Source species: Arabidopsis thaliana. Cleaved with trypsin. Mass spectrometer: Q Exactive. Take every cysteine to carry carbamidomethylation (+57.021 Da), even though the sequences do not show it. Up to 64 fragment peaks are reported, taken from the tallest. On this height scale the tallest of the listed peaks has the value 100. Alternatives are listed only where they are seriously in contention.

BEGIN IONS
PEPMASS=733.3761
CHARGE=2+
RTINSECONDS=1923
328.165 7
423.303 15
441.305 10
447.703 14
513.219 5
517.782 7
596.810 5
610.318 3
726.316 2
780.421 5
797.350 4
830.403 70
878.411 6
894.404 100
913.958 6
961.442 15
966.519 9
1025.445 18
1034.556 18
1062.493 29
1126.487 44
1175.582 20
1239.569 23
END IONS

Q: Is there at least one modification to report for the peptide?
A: Yes. To report: oxidation on M9.

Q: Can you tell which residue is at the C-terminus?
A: Arginine (R).

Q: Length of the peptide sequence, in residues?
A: Its length is 13 residues.

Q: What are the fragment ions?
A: 423.303 [b4-H2O] | 441.305 [b4] | 447.703 [y8^2] | 513.219 [y9^2] | 726.316 [y6] | 797.350 [y7] | 830.403 [y8-CH4SO] | 894.404 [y8] | 961.442 [y9-CH4SO] | 1025.445 [y9] | 1062.493 [y10-CH4SO] | 1126.487 [y10] | 1239.569 [y11]

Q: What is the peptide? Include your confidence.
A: LIITMPASM(+15.99)STER
Conf.: secure

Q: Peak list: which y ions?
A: y6, y7, y8, y9, y10 and y11.

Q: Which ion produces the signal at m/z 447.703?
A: The ion y8^2 accounts for m/z 447.703: the last 8 residues (PASMSTER), charge 2+.